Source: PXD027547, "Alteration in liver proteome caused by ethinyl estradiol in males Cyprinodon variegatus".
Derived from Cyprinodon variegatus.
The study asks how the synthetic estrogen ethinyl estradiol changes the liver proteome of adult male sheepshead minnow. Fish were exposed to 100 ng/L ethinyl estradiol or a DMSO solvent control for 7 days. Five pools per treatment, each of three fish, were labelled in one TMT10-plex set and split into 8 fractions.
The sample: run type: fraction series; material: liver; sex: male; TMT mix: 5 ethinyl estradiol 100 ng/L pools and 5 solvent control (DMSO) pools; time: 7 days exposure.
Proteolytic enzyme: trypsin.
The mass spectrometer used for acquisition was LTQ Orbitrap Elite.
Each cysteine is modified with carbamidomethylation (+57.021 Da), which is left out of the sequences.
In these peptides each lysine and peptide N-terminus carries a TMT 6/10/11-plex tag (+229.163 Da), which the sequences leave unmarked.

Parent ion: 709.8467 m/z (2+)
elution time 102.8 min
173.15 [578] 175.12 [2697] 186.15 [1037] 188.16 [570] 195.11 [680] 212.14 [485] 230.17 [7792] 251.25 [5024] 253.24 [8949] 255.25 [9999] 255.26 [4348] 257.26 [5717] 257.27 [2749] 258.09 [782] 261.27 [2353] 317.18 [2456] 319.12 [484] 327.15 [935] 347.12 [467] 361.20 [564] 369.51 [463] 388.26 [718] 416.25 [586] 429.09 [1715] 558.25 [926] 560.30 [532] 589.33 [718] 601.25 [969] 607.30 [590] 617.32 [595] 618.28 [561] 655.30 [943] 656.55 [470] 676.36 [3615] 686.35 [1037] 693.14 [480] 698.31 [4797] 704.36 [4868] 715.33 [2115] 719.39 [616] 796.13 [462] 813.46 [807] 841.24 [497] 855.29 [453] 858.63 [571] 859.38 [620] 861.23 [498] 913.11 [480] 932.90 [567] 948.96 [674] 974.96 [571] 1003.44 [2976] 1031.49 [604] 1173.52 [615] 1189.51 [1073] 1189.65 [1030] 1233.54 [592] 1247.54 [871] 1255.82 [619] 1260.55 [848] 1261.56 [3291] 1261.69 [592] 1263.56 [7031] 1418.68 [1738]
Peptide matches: {"WGSGSPPCWR": "firm, 99%"}
Elemental formula: C61[13C]4H92N17[15N]O16S; Share of listed intensity explained: 33%; Bond coverage: 7 of 9; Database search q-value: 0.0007; Order not shown by the fragments: G2-S3, P7-C8
Peak assignments: y1 = 175.12, y2 = 361.20, y4 = 618.28, y5 = 715.33, y7 = 859.38, y9 = 1003.44, b1 = 416.25, b3 = 560.30, b4 = 617.32, b5 = 704.36, y4-NH3 = 601.25, y5-NH3 = 698.31, b5-H2O = 686.35, a1 = 388.26, a4 = 589.33, a5 = 676.36, prec = 1418.68, cleaved tag = 230.17